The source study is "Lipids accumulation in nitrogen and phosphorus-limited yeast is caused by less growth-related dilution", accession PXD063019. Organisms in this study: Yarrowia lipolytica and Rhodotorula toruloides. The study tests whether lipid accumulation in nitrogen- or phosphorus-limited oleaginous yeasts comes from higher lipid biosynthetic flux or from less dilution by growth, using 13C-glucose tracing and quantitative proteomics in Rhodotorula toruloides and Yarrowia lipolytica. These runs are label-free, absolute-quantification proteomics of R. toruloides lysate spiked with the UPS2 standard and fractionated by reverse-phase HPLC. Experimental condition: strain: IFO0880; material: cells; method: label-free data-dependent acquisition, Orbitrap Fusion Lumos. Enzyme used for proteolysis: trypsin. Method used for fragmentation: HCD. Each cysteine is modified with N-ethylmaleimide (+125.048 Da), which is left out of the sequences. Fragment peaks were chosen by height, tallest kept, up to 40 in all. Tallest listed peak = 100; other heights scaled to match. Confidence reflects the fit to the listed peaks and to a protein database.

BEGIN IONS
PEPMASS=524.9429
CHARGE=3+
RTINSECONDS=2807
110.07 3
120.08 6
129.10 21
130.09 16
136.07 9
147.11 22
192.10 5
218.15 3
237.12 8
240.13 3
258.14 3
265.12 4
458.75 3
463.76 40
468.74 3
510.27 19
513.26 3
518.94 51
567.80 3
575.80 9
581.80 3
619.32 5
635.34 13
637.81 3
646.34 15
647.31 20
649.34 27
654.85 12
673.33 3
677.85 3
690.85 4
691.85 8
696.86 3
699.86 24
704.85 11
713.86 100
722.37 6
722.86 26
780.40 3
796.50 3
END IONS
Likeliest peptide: YTPRELRAYFEK - 99%
Modified residues: none; Theoretical neutral mass: 1571.8096 Da; Mass error: -1.8 ppm; Matched intensity: 73%; Cleavages seen: 6 of 11; Order taken from the database: Y1-T2, P3-E5, L6-R7, A8-Y9
Explained peaks:
b11++	713.86
prec-H2O+++	518.94
y7++	463.76
b10++	649.34
y1	147.11
y1-H2O	129.10
b5	647.31
y1-NH3	130.09
y10-NH3++	646.34
y10++	654.85
b11-H2O++	704.85
imm(Y)	136.07
b9++	575.80
a2	237.12
imm(F)	120.08
a5	619.32
b2	265.12
y2-H2O	258.14
y11-NH3++	696.86
b7++	458.75